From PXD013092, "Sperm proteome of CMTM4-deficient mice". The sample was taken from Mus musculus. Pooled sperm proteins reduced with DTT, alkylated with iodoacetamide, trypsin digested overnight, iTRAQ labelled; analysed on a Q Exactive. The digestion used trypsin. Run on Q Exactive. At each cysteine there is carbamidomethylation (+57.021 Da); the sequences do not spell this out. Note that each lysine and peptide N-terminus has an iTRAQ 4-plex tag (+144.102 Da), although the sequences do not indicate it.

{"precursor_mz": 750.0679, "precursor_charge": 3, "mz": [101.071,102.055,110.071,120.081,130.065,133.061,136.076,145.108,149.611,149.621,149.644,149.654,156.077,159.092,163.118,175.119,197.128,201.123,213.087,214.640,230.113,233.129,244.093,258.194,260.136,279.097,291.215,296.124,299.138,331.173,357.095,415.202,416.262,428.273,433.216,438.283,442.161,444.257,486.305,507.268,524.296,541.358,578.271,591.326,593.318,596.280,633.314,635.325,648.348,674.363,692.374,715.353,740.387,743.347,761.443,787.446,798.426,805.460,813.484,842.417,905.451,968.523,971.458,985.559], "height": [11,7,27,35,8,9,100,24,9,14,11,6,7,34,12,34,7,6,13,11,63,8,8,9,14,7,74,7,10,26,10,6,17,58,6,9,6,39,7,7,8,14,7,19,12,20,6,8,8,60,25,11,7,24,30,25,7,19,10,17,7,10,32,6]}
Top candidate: DAIFTLYYDQLGYIHK (99%)
Modifications: only the fixed ones | Mass error: -0.0 ppm | Matched intensity: 57% | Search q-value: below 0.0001 | Source protein: Cation channel sperm-associated auxiliary subunit beta (Catsperb, A2RTF1) | Residues the ladder does not order: Y8-L11, G12-Y13
Assigned peaks: imm(Q) (101.071), imm(H) (110.071), imm(F) (120.081), imm(Y) (136.076), cleaved tag (145.108), y2^2 (214.640), internal-DQ (244.093), b1 (260.136), internal-YD (279.097), y1 (291.215), b2 (331.173), a3 (416.262), y2 (428.273), internal-YYD (442.161), b3 (444.257), y3 (541.358), b4 (591.326), b5-H2O (674.363), b5 (692.374), y5 (761.443), b6-H2O (787.446), b6 (805.460), b7 (968.523), y7-NH3 (985.559)